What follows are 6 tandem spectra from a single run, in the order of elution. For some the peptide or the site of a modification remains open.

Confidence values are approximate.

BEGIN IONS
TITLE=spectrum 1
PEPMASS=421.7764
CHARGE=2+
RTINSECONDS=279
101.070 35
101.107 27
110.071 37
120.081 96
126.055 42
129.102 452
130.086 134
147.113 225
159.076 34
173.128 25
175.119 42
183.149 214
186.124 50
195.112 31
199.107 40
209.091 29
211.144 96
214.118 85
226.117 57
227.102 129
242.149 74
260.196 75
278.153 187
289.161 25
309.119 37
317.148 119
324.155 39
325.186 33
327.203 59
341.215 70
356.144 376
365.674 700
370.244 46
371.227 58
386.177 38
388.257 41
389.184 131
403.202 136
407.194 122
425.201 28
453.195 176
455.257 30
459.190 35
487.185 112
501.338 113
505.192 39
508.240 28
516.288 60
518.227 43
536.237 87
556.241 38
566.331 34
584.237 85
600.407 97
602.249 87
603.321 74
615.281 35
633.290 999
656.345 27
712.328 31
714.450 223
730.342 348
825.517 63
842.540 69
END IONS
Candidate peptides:
1) KNVLQLK: secure, 99%
Bonds covered: 6 of 6
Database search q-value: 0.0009
Precursor neutral mass: 841.538 Da
Annotation: y1-H2O (129.102), y1 (147.113), y6 (714.450), y1-NH3 (130.086), y4 (501.338), y5 (600.407), y2 (260.196), precursor (842.540), y3-NH3 (371.227), b2-NH3 (226.117), y3-H2O (370.244), y3 (388.257), immonium Q (101.070), b5-NH3 (566.331), b3-NH3 (325.186), a1 (101.107)

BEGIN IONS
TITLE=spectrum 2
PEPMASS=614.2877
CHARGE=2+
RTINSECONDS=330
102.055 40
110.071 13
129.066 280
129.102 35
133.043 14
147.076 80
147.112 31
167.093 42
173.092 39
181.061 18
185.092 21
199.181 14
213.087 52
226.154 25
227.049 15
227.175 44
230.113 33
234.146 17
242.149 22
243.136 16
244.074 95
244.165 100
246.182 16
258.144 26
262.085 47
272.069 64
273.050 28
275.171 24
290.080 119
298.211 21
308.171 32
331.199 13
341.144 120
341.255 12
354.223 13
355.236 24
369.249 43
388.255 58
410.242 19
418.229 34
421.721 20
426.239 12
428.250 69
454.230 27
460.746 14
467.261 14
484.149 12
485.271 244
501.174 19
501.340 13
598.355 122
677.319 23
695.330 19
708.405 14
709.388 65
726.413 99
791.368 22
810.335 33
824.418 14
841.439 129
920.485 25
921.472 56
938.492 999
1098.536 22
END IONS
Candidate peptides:
1) EC[Carbamidomethyl]PDQLGPSPK: secure, 99%
Bonds covered: 9 of 10
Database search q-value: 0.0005
Precursor neutral mass: 1226.561 Da
Annotation: y9 (938.492), y5 (485.271), y8 (841.439), y6 (598.355), internal-PDQ (341.144), b2 (290.080), y2 (244.165), y7 (726.413), y4 (428.250), y7-NH3 (709.388), b2-H2O (272.069), y9-NH3 (921.472), internal-PD (213.087), a2 (262.085), a1 (102.055), y1-H2O (129.102), y1 (147.112), internal-PDQL (454.230), y9-H2O (920.485), y2-H2O (226.154), internal-QL (242.149), internal-PS (185.092), internal-C[Carbamidomethyl]PDQ (501.174), y4-H2O (410.242), y5(2+) (243.136), y9-H2O(2+) (460.746), y7-H2O (708.405), y8-NH3 (824.418), immonium C(cam) (133.043), y5-H2O (467.261), y3 (331.199), b4-H2O (484.149)

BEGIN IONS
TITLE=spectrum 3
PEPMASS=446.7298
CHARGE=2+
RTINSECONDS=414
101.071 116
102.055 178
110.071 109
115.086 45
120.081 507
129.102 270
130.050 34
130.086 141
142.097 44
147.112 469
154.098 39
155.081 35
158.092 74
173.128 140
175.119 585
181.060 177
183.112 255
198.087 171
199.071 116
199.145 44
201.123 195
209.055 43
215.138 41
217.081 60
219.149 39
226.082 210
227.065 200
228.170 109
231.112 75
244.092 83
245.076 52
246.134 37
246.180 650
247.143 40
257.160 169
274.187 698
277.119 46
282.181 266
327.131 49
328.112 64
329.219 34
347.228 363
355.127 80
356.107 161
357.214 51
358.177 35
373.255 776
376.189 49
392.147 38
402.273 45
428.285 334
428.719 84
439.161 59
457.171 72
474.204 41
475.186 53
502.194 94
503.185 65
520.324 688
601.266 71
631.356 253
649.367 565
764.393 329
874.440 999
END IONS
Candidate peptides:
1) QDEFVVR: secure, 99%
Bonds covered: 6 of 6
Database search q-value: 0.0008
Precursor neutral mass: 891.445 Da
Annotation: y3 (373.255), y2 (274.187), y4 (520.324), y1 (175.119), y5 (649.367), immonium F (120.081), y6 (764.393), y5-H2O (631.356), b2-H2O (226.082), b2-NH3 (227.065), immonium E (102.055), y2-NH3 (257.160), b3-NH3 (356.107), a1 (101.071), b4-H2O (502.194), b2 (244.092), b3-H2O (355.127), y1-NH3 (158.092), b5-H2O (601.266), internal-DE-CO (217.081), internal-DE (245.076), internal-EFV (376.189), internal-EF (277.119), internal-VV (199.145), internal-FV (247.143), internal-FV-CO (219.149), internal-DEF (392.147), internal-EFV-H2O (358.177)

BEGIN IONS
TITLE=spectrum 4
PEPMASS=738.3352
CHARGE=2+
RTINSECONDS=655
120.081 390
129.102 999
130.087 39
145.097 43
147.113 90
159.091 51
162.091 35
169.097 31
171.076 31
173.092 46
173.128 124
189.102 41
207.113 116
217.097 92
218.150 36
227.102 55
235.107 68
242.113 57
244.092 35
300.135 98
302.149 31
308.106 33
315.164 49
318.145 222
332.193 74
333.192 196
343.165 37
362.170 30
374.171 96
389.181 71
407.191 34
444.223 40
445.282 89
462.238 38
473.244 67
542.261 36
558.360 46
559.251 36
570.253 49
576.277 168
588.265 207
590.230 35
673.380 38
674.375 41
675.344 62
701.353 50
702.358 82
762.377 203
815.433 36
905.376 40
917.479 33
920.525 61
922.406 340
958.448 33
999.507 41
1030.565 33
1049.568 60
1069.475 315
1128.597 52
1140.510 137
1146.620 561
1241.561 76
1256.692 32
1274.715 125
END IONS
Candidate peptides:
1) FSTAFC[Carbamidomethyl]SVNEWK: secure, 99%
Bonds covered: 10 of 11
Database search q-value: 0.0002
Precursor neutral mass: 1474.656 Da
Annotation: y1-H2O (129.102), immonium F (120.081), y7 (922.406), y8 (1069.475), b3-H2O (318.145), y6 (762.377), y2 (333.192), y4 (576.277), y9 (1140.510), a2 (207.113), b2-H2O (217.097), y1 (147.113), y10 (1241.561), b4-H2O (389.181), b2 (235.107), y5 (675.344), immonium W (159.091), internal-TA (173.092), internal-TA-CO (145.097), y3-H2O (444.223), y7-NH3 (905.376), y1-NH3 (130.087), y3 (462.238), y4-NH3 (559.251), internal-NE (244.092), b4 (407.191), internal-FC[Carbamidomethyl] (308.106)

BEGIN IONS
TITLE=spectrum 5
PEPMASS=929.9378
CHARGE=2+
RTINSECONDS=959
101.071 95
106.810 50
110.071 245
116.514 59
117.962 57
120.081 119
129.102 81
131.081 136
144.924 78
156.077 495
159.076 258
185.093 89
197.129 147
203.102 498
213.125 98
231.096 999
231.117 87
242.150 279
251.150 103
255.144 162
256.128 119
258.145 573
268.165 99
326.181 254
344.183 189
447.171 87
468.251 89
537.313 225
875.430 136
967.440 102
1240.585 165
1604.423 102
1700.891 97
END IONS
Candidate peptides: unidentified
Precursor neutral mass: 1857.861 Da

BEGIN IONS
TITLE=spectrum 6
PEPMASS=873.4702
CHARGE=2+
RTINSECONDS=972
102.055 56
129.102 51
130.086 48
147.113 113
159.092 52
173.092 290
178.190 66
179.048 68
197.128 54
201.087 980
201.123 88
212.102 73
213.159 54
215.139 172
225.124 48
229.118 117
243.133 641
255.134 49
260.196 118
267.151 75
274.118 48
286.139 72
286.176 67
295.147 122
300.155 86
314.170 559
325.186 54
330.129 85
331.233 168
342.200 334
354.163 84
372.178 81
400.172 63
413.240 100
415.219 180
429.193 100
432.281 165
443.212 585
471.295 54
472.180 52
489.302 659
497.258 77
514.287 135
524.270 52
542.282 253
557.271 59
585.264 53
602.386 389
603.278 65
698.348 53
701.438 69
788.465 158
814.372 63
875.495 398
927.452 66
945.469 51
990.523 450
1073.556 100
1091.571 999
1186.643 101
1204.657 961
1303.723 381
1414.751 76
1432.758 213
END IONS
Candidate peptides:
1) AEIEVLTDSWLGTALK: secure, 99%
Bonds covered: 14 of 15
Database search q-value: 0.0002
Precursor neutral mass: 1744.926 Da
Annotation: y10 (1091.571), b2 (201.087), y11 (1204.657), y5 (489.302), internal-EI (243.133), b4 (443.212), b3 (314.170), y9 (990.523), y8 (875.495), y6 (602.386), y12 (1303.723), internal-IEV (342.200), a2 (173.092), b5 (542.282), y13 (1432.758), a4 (415.219), internal-LT (215.139), y3 (331.233), y4 (432.281), y7 (788.465), a5 (514.287), y2 (260.196), internal-EV (229.118), y1 (147.113), y11-H2O (1186.643), y10-H2O (1073.556), internal-EV-CO (201.123), internal-EIE-H2O (354.163), internal-EIE (372.178), y13-H2O (1414.751), a3 (286.176), immonium E (102.055), internal-LT-H2O (197.128), internal-VL (213.159), y5-H2O (471.295), b5-H2O (524.270), immonium W (159.092), y1-H2O (129.102), internal-SW (274.118), internal-EI-H2O (225.124), y1-NH3 (130.086)

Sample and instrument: The digesting enzyme was trypsin. Mass spectrometer used: Orbitrap Fusion Lumos.